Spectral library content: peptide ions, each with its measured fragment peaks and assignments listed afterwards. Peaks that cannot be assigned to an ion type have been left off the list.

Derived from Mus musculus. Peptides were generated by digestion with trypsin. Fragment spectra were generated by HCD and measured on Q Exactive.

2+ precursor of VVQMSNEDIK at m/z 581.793
84.045 18 Imm-E-18
84.081 12 Imm-K-17
86.097 17 Imm-L/I
101.071 52 Imm-Q
102.056 3 Imm-E
129.102 13 y1-18
130.086 12 y1-17
147.113 30 y1
171.149 100 a2
199.144 38 b2
228.134 15 VQ internal
260.107 4 QM internal
260.197 35 y2
327.204 23 b3
375.223 6 y3
446.154 7 SNED internal
473.719 26 y8-18^2
504.268 6 y4
618.312 11 y5
705.346 35 y6
836.378 47 y7
946.417 7 y8-18
947.413 37 y8-17
964.435 33 y8
P(correct): 0.99

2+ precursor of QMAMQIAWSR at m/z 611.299
86.097 100 Imm-L/I
101.072 47 a1
104.053 24 Imm-M
159.092 8 Imm-W
175.119 39 y1
242.096 28 b2-18
245.123 6 y2-17
260.107 24 b2
262.153 10 y2
313.132 8 b3-18
314.117 35 b3-17
331.144 28 b3
445.165 7 b4-17
446.237 11 y7^2
448.231 21 y3
519.271 64 y4
572.241 10 b5-18
602.289 79 prec-18^2
632.355 44 y5
743.379 8 y6-17
760.418 45 y6
891.447 34 y7
962.484 62 y8
P(correct): 0.99

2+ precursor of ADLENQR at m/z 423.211
84.045 34 Imm-E-18
86.097 100 Imm-L/I
88.040 3 Imm-D
101.071 13 Imm-Q
102.055 55 Imm-E
112.087 9 Imm-R-17
158.093 13 y1-17
159.077 22 a2
175.119 48 y1
187.072 24 b2
272.161 2 a3
300.158 8 b3
303.177 4 y2
330.175 4 y5^2
400.191 7 y3-17
417.220 40 y3
528.252 3 y4-18
546.264 37 y4
659.344 19 y5
774.368 4 y6
P(correct): 0.99

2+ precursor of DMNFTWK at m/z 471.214
74.061 18 Imm-T
84.081 54 Imm-K-17
87.056 20 Imm-N
88.040 35 a1
104.054 44 Imm-M
120.081 100 Imm-F
129.102 53 y1-18
130.087 45 y1-17
147.113 78 y1
159.092 39 Imm-W
219.080 94 a2
247.075 18 b2
333.192 41 y2
434.237 13 y3
581.312 13 y4
695.350 41 y5
P(correct): 0.98

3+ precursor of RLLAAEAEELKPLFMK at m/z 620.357
129.103 76 y1-18
130.087 33 y1-17
147.113 36 y1
157.134 6 LA-28 internal
183.150 19 PL-28 internal
185.129 4 LA internal
201.087 8 AE internal
211.145 32 PL internal
260.143 6 y2-18
278.154 26 y2
330.130 4 EAE internal
358.213 37 PLF internal
383.276 4 b3
425.220 23 y3
454.314 16 b4
486.310 10 KPLF internal
489.254 9 PLFM internal
494.288 6 y8-18^2
525.352 43 b5
603.331 7 y10^2
626.399 16 a6
635.360 100 y5
637.359 7 b6-17
654.394 90 b6
717.916 9 b13^2
725.429 49 b7
763.454 27 y6
791.454 9 b14^2
854.479 58 b8
876.540 25 y7
955.527 15 a9
983.517 85 b9
987.579 6 y8-18
1005.579 21 y8
1068.603 18 a10
1096.600 45 b10
1224.703 19 b11
P(correct): 0.99